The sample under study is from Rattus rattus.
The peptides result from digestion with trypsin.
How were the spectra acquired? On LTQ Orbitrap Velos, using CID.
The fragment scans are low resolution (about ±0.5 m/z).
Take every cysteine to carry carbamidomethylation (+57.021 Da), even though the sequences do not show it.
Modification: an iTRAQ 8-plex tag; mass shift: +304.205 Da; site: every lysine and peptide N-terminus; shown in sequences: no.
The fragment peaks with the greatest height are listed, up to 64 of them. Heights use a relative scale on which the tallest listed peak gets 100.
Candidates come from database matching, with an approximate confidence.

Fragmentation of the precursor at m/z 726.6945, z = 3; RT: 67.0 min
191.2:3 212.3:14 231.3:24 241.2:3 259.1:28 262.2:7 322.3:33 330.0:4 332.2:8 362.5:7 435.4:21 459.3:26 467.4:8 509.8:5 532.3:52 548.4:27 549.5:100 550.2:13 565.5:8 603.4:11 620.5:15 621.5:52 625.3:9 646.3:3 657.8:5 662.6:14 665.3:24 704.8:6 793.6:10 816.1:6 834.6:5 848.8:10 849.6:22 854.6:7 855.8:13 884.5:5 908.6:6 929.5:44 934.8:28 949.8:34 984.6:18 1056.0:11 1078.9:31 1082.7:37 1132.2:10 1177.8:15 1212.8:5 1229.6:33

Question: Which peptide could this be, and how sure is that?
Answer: GM(ox)SEEEVFTEVANLFR
Est. probability: 99%
Runners-up: none found

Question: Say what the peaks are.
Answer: y2 (322.3); y3 (435.4); y4 (549.5); y5 (620.5); y7 (848.8); y8 (949.8); b1 (362.5); b5 (854.6); b7 (1082.7); b8 (1229.6); y5-NH3 (603.4)

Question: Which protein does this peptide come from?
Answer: SIN3 transcription regulator family member B (Sin3b, A0ABK0LBX2, Rattus norvegicus), residues 583 to 598 (other genes whose proteins hold it: 1).

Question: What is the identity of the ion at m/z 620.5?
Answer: What appears at m/z 620.5 is y5, namely the last 5 residues (ANLFR), charge 1+.

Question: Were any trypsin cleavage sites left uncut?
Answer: Zero.